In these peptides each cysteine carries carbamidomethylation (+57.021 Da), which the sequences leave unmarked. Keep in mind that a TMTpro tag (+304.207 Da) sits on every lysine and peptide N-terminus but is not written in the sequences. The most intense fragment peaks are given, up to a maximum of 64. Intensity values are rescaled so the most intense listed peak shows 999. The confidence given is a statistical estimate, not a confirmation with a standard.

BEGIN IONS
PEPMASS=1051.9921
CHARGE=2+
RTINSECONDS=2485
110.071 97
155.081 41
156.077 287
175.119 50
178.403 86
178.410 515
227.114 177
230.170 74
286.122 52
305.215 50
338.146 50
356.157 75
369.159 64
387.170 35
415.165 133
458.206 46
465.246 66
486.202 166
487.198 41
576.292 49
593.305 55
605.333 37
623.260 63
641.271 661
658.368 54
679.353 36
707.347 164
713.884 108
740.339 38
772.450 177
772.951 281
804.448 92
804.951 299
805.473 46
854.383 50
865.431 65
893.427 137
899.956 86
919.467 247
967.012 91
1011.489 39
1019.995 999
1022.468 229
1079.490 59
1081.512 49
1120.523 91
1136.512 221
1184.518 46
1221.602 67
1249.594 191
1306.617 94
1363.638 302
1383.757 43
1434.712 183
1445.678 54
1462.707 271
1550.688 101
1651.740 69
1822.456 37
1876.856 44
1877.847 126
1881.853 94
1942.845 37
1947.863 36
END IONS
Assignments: 175.12 [y1], 305.22 [whole tag], 576.29 [y4], 919.47 [y7], 1020.00 [p-CH4SO++], 1120.52 [b9-CH4SO], 1184.52 [b9], 1249.59 [y11], 1550.69 [y14], 1651.74 [y15]
Call: M(ox)TN(-nh3)GFSGADLTEICQR (40%)
Precursor neutral mass: 2101.970 Da

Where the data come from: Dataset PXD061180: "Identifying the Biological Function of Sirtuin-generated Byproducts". The sample was sourced from Homo sapiens. The sample: strain: HCT116; material: cell lysate; extract: soluble fraction after 48-58 °C heat gradient; multiplexed treatments: water control, O-acetyl-ADP-ribose, ADP-ribose, nicotinamide, NAD, AMP (1 mM each). Proteolytic enzyme: trypsin. Precursors were fragmented using HCD; instrument: Orbitrap Fusion Lumos.